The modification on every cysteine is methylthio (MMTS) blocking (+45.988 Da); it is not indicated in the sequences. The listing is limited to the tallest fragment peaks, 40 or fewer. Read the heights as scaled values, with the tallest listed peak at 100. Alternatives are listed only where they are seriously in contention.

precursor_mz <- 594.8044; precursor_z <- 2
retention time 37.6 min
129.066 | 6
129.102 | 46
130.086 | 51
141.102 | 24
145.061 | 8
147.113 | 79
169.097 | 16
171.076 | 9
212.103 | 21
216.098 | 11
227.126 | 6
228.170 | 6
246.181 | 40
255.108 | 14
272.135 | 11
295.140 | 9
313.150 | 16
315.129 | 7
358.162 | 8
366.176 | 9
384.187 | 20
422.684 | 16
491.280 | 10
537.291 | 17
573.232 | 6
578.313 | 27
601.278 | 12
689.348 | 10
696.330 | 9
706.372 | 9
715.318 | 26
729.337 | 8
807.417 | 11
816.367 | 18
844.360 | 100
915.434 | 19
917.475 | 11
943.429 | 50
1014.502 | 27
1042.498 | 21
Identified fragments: 844.36 -> b7, 147.11 -> y1, 130.09 -> y1-NH3, 943.43 -> b8, 129.10 -> y1-H2O, 246.18 -> y2, 1014.50 -> a9, 715.32 -> b6, 1042.50 -> b9, 915.43 -> a8, 816.37 -> a7, 537.29 -> y9 2+, 422.68 -> b7 2+, 255.11 -> b2-NH3, 601.28 -> b5, 917.48 -> y8, 272.14 -> b2, 358.16 -> b6 2+, 228.17 -> y2-H2O, 573.23 -> PTMNE internal
Call: DRPTMNEVVK [0.99]
PTMs: none | Formula: C49H85N15O17S | Theoretical neutral mass: 1187.5969 Da | Bonds covered: 7 of 9

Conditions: Sampled organism(s): Marchantia polymorpha. The peptides result from digestion with trypsin. Measured on Orbitrap Exploris 480 (HCD).